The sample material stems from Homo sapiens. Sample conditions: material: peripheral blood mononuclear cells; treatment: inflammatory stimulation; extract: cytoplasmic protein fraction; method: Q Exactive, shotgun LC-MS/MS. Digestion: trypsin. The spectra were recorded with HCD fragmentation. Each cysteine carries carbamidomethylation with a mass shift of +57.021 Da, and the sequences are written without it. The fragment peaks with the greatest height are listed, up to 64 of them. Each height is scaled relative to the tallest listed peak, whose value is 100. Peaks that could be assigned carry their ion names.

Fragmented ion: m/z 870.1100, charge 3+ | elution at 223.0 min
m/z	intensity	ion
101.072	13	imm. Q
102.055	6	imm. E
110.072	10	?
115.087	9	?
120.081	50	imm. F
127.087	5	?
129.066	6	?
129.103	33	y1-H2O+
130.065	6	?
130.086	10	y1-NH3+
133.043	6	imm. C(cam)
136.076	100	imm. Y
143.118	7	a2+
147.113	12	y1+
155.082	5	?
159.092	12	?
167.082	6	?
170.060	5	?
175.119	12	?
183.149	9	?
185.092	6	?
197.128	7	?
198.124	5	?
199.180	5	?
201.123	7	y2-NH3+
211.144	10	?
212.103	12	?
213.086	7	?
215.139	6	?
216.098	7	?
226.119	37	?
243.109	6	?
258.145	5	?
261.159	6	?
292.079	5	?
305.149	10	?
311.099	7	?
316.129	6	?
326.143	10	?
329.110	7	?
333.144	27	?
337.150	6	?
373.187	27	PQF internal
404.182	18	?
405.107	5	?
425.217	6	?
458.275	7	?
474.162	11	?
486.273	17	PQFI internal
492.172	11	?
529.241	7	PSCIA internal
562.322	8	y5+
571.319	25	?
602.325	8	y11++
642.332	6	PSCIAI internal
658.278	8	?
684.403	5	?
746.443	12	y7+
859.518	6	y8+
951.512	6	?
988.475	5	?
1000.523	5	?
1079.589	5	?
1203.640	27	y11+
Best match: LGYAGN(+0.98)TEPQFIIPSCIAIKESAK
Match probability: 0.30
Alternatives: LGYAGNTEPQ(+0.98)FIIPSCIAIKESAK, probability 0.20; LGYAGNTEPQFIIPSCIAIKESAK with an M+1 precursor, probability 0.10; another sequence or form, probability 0.40